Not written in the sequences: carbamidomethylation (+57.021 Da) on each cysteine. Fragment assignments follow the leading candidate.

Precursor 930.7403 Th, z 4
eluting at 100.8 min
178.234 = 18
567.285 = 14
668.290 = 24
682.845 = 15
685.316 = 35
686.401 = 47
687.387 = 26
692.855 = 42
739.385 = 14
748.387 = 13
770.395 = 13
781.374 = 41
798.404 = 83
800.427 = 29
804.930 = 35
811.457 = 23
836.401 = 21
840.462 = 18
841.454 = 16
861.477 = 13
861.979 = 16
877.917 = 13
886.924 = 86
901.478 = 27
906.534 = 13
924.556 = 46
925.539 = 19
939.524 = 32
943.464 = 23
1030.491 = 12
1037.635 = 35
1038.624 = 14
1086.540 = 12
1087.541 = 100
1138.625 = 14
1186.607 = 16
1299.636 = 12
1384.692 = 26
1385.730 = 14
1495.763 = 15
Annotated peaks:
668.29  b6-NH3
685.32  b6
692.86  y13++
781.37  b7-NH3
798.40  b7
800.43  y7
836.40  y16++
877.92  y17-H2O++
886.92  y17++
901.48  y8
943.46  y18++
1087.54  y10
1186.61  y11
1384.69  y13
1495.76  b14
Best candidate: ANQEELLPEGSITLIILLTDGDPTVGETNPSNIQK
Conf.: 90%
Monoisotopic mass: 3718.9153 Da
Precursor mass error: +4.5 ppm
Explained intensity: 54%
Bond coverage: 11 of 34
Neutral mass: 3718.932 Da
Residues whose order the peaks leave open: A1-L6, P8-L14, D20-D22, P23-T24, G26-E27, N29-K35

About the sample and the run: Protein digestion was performed with trypsin. The measurements used Orbitrap Fusion Lumos as the mass spectrometer and HCD for fragmentation.